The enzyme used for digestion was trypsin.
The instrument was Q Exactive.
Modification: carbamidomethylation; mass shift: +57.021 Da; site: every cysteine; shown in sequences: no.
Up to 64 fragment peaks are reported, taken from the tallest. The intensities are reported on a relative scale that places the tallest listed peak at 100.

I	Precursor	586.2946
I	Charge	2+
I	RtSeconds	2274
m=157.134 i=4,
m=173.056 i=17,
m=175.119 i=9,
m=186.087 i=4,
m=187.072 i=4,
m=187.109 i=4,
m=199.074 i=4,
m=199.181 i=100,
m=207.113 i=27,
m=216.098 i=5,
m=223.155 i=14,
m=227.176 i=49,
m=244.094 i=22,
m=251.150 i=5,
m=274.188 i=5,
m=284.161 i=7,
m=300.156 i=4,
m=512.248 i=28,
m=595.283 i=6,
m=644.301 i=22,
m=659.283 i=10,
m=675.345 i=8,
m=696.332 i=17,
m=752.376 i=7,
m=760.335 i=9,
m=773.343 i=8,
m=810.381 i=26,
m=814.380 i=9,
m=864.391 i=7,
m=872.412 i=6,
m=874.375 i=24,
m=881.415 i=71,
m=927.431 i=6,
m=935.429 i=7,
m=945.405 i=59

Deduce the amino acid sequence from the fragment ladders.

Precursor neutral mass is 1170.575 Da (m/z 586.2946, charge state 2+).

Beginning at water plus a proton (19.018), read the y ions from the C-terminus:
y1 175.119: +156.101 = R
y? 512.248: +337.129 = an unread stretch
y? 659.283: +147.035 = M(+15.99)
y? 760.335: +101.052 = T
y? 874.375: +114.040 = N
y? 945.405: +71.030 = A
MH+ minus the last y ion: 226.18 = perhaps L/I + L/I

Partial sequence: {226.18}ANTM(+15.99){337.129}R.

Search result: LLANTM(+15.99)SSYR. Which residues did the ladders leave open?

- LL: calculated 226.168, observed 226.18
- SSY: calculated 337.127, observed 337.129
The whole peptide comes to 1170.570 Da, against 1170.575 measured.

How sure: confident, 99%
Fragment annotation: 199.181 is a2, 881.415 is y8-CH4SO, 945.405 is y8, 227.176 is b2, 512.248 is y4, 810.381 is y7-CH4SO, 874.375 is y7, 696.332 is y6-CH4SO, 659.283 is y5, 760.335 is y6, 175.119 is y1, 595.283 is y5-CH4SO, 216.098 is int NT, 186.087 is int AN